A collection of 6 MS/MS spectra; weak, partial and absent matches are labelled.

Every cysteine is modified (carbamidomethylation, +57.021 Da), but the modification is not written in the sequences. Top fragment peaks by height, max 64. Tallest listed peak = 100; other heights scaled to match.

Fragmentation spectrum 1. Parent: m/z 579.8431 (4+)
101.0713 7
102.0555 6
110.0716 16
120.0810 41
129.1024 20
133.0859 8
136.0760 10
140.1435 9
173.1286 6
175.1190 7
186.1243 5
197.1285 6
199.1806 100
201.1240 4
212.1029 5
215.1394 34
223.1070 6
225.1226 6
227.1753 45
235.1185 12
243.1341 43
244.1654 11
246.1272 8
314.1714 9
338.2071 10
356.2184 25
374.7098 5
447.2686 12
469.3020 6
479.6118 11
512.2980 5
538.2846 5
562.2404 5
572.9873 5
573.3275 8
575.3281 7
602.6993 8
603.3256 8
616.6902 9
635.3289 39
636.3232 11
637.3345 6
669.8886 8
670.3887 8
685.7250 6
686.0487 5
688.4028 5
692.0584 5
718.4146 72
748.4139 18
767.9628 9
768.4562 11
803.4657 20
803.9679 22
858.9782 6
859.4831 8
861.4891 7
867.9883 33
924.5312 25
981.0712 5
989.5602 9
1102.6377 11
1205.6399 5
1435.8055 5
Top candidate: LIELLEAVPHVLQILGMGSKR
Probability: 0.99
Modified residues: none | Calculated mass: 2315.3399 Da | Intensity explained: 72%
Marked peaks: Imm-Q at 101.0713, Imm-E at 102.0555, Imm-H at 110.0716, y1 at 175.1190, int(VP) at 197.1285, a2 at 199.1806, int(IE-CO) at 215.1394, int(IE-H2O) at 225.1226, b2 at 227.1753, int(PH) at 235.1185, int(IE) at 243.1341, int(LEA) at 314.1714, b3-H2O at 338.2071, b3 at 356.2184, y7^2 at 374.7098, y4 at 447.2686, b4 at 469.3020, y14^3 at 512.2980, int(PHVLQ) at 575.3281, y17^3 at 616.6902, y6 at 635.3289, y12^2 at 669.8886, y12^2 iso1 at 670.3887, y13^2 at 718.4146, y7 at 748.4139, y15^2 at 803.4657, y15^2 iso1 at 803.9679, y16-H2O^2 at 858.9782, y16-NH3^2 at 859.4831, y16^2 at 867.9883, y17^2 at 924.5312, y18^2 at 981.0712, y9 at 989.5602, y10 at 1102.6377

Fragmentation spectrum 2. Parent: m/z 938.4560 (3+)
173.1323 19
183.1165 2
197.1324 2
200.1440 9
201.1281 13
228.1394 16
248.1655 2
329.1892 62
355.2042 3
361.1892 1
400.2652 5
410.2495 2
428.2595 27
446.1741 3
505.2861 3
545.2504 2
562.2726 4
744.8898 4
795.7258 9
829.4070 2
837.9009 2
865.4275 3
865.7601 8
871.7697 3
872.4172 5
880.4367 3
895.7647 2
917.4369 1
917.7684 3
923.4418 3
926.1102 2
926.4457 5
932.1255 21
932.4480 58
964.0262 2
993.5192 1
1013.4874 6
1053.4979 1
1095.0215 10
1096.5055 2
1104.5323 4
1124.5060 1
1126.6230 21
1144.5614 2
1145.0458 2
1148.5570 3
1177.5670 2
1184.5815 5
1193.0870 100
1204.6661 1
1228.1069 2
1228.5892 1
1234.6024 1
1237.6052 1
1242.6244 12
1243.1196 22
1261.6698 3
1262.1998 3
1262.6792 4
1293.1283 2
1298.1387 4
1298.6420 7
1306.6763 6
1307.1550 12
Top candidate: TVQVPVYSEQEYQLYLHDDAWTK selected as M+1
Probability: 0.50
Marked peaks: y4 at 505.2861, prec-H2O^3 at 932.1255, prec-NH3^3 at 932.4480, y9 at 1148.5570, b11-H2O at 1242.6244

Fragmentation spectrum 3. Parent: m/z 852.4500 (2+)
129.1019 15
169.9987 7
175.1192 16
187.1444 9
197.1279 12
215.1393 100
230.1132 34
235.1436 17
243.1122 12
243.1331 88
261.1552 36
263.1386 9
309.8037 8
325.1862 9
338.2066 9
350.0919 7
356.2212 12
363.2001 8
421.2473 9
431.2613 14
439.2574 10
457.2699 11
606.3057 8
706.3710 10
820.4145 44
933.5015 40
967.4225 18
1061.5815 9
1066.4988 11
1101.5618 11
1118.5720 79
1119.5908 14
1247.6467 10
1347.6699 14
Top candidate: EILTQGQINSTSGLNK selected as M+1
Probability: 0.90
Modified residues: none | Calculated mass: 1701.8897 Da | Intensity explained: 73%
Marked peaks: y1-H2O at 129.1019, a2 at 215.1393, int(TQ) at 230.1132, b2 at 243.1331, y2 at 261.1552, b3-H2O at 338.2066, b3 at 356.2212, y4 at 431.2613, b4-H2O at 439.2574, b4 at 457.2699, y7 at 706.3710, y8 at 820.4145, y9 at 933.5015, y11-NH3 at 1101.5618, y11 at 1118.5720, y13 at 1347.6699

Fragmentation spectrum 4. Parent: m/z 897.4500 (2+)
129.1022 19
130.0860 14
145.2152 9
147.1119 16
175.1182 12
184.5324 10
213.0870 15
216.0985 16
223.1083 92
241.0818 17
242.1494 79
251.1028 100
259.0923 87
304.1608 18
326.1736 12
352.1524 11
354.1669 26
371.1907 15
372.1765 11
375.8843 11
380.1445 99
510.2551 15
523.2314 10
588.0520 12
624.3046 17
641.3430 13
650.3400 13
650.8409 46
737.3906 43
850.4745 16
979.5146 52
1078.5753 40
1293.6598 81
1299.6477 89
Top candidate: EELQSQVELLNSFEK selected as M+1
Probability: 0.85
Modified residues: none | Calculated mass: 1791.8891 Da | Intensity explained: 41%
Marked peaks: y1-H2O at 129.1022, y1-NH3 at 130.0860, y1 at 147.1119, b2-H2O at 241.0818, b2 at 259.0923, b3-H2O at 354.1669, int(ELQ) at 371.1907, b3 at 372.1765, y4 at 510.2551, y5 at 624.3046, y6 at 737.3906, y7 at 850.4745, y8 at 979.5146, y9 at 1078.5753, y11 at 1293.6598

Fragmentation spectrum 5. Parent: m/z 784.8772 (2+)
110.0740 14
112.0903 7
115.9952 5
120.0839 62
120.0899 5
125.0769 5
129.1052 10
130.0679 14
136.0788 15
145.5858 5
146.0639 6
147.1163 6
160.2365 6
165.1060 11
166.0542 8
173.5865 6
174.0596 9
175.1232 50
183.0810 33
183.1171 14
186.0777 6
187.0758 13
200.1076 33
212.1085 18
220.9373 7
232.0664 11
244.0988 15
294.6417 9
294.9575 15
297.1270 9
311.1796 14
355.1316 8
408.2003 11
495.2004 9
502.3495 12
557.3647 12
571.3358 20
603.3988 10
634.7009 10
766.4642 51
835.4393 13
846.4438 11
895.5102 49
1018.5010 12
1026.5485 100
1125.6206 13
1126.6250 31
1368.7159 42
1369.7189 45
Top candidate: AQGGEVMEYTTILR selected as M+1
Probability: 0.50
Other possibilities: AQ[Deamidated]GGEVMEYTTILR, probability 0.10
Marked peaks, taking the likeliest candidate: y8 at 1026.5485

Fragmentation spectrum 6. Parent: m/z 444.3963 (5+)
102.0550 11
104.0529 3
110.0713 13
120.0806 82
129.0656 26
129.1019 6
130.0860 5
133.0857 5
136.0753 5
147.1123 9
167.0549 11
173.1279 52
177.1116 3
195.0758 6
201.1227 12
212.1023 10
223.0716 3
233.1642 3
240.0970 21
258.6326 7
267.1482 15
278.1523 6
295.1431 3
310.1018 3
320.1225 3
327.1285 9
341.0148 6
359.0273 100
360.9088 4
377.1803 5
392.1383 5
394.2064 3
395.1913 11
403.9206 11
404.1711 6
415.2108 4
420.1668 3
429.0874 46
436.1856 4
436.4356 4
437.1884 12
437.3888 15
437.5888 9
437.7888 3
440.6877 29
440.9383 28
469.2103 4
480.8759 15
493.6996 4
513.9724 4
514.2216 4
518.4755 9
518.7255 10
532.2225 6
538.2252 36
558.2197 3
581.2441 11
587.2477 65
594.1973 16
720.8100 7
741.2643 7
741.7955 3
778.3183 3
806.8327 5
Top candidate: EQSIFGDHRDEEEETHMK selected as M+1
Probability: 0.90
Modified residues: none | Calculated mass: 2215.9440 Da | Intensity explained: 36%
Marked peaks: a1 at 102.0550, Imm-M at 104.0529, Imm-H at 110.0713, Imm-F at 120.0806, y1-H2O at 129.1019, y1-NH3 at 130.0860, y1 at 147.1123, b2-H2O at 240.0970, y4^2 at 258.6326, y2 at 278.1523, int(FGD) at 320.1225, b3-H2O at 327.1285, y3 at 415.2108, y11^3 at 480.8759, y13^3 at 538.2252, y14^3 at 587.2477, y11^2 at 720.8100, y12^2 at 778.3183, y13^2 at 806.8327

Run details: Species of origin: Homo sapiens. The protease here was trypsin. Fragmentation used: HCD.